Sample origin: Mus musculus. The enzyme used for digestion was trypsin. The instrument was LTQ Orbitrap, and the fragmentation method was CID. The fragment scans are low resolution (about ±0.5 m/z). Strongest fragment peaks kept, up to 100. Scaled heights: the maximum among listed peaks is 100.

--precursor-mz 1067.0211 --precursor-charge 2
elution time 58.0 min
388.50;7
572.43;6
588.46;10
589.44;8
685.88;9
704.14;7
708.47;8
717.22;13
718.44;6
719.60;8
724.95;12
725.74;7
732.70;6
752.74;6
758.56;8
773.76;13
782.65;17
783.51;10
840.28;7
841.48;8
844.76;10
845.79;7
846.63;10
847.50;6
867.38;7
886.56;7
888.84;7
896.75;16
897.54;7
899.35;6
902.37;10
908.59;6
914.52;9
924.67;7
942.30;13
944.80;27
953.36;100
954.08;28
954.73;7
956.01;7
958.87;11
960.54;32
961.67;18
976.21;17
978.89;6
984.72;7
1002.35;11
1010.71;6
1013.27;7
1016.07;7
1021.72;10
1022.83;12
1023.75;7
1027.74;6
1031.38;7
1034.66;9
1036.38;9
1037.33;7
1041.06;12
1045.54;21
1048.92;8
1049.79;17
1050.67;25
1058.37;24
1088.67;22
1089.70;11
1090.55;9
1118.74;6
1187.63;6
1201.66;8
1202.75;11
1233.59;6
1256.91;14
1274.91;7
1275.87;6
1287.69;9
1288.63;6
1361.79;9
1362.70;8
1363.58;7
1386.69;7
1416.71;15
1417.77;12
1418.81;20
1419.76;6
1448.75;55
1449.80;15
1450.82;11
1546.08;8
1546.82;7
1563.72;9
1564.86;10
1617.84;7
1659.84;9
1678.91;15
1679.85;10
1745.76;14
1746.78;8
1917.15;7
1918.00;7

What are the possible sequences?
  IDLLDDSC(cam)IKNEEAEGLAK (confidence 0.99)

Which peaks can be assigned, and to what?
953.36 (y17++) | 1448.75 (y13) | 960.54 (y9) | 1058.37 (p-H2O++) | 1088.67 (y10) | 1045.54 (b9) | 961.67 (y9 M+1) | 782.65 (y14++) | 896.75 (y16++) | 1678.91 (y15) | 1416.71 (b12) | 1449.80 (y13 M+1) | 1745.76 (b15) | 717.22 (y7) | 1417.77 (b12 M+1) | 724.95 (y13++) | 1089.70 (y10 M+1) | 846.63 (y8) | 1564.86 (y14 M+1) | 588.46 (y6) | 1679.85 (y15 M+1) | 1361.79 (y12) | 914.52 (b8-H2O) | 1287.69 (b11) | 1563.72 (y14) | 1362.70 (y12 M+1) | 1201.66 (y11) | 1746.78 (b15 M+1) | 388.50 (y4) | 1546.82 (y14-NH3) | 847.50 (y8 M+1) | 1010.71 (y18++) | 1288.63 (b11 M+1)

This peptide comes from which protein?
Ras-related protein Rab-23 (Rab23, P35288), residues 123 to 141.

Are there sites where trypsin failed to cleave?
1, on the C-terminal side of K10.